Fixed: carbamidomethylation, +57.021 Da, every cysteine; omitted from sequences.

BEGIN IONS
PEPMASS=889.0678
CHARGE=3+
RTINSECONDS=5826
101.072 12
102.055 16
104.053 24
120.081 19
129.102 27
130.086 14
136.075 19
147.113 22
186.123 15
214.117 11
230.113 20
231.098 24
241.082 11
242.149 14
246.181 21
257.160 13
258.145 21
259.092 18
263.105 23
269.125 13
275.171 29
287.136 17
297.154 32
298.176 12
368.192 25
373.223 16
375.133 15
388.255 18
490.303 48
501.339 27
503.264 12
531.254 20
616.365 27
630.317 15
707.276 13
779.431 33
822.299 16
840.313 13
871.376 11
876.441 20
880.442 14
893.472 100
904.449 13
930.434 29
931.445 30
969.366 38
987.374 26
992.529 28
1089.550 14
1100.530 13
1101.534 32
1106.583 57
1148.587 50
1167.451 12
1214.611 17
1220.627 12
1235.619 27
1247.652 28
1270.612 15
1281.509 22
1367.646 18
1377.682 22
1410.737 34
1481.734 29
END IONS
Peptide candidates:
  EENDNTHFPTNMENVNYDLLQK, almost certain, 99%
Mods: none; Formula: C113H169N31O42S; Monoisotopic mass: 2664.1762 Da; Backbone bonds with an ion: 13 of 21; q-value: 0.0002; Precursor neutral mass: 2664.182 Da
Matched peaks: 101.072 [imm(Q)], 102.055 [a1], 104.053 [imm(M)], 120.081 [imm(F)], 129.102 [y1-H2O], 130.086 [y1-NH3], 136.075 [imm(Y)], 147.113 [y1], 186.123 [internal NV-CO], 214.117 [internal NV], 231.098 [a2], 241.082 [b2-H2O], 242.149 [internal LQ], 257.160 [y2-H2O], 258.145 [y2-NH3], 259.092 [b2], 275.171 [y2], 375.133 [internal NME], 388.255 [y3], 501.339 [y4], 616.365 [y5], 707.276 [b12-NH3^2], 779.431 [y6], 822.299 [b7-H2O], 840.313 [b7], 876.441 [y7-NH3], 893.472 [y7], 969.366 [b8-H2O], 987.374 [b8], 992.529 [y8], 1089.550 [y9-NH3], 1106.583 [y9], 1235.619 [y10], 1281.509 [b11-H2O]

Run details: Enzymatic digestion was performed using trypsin. Spectra were acquired by HCD fragmentation.